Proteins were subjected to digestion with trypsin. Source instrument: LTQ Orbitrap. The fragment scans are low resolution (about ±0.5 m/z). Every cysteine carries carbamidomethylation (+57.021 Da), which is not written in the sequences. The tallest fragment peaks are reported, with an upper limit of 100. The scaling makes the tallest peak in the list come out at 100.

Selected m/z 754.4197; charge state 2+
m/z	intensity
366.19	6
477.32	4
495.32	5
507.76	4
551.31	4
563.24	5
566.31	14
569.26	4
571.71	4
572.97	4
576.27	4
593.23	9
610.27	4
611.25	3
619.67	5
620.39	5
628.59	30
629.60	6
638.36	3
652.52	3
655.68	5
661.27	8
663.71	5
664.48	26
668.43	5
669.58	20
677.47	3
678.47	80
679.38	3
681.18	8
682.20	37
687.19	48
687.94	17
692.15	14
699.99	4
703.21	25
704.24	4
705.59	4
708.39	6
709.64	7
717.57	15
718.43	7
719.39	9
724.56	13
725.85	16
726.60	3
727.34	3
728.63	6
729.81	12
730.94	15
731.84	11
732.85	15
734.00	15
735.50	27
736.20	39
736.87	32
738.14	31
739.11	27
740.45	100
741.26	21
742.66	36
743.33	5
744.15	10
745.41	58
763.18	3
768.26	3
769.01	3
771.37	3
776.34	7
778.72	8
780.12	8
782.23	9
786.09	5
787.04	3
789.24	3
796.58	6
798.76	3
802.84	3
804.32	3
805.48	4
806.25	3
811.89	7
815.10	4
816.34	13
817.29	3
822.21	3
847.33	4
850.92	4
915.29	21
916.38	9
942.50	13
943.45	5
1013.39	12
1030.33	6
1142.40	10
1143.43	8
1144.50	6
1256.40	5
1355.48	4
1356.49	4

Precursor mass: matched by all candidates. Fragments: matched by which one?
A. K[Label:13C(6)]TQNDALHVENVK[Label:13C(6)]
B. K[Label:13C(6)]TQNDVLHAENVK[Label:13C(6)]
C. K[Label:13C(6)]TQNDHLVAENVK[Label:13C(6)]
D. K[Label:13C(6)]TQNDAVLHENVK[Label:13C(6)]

B fits best.

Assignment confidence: very high, 99%
Ion assignments: {"366.19": "y3", "495.32": "y4", "566.31": "y5", "593.23": "b5", "678.47": "b12++ or y12-H2O++", "687.19": "y12++", "692.15": "b6", "703.21": "y6", "704.24": "y6 iso1", "745.41": "prec-H2O++", "805.48": "b7", "816.34": "y7", "817.29": "y7 iso1", "915.29": "y8", "916.38": "y8 iso1", "942.50": "b8", "943.45": "b8 iso1", "1013.39": "b9", "1030.33": "y9", "1142.40": "b10", "1143.43": "b10 iso1", "1256.40": "b11"}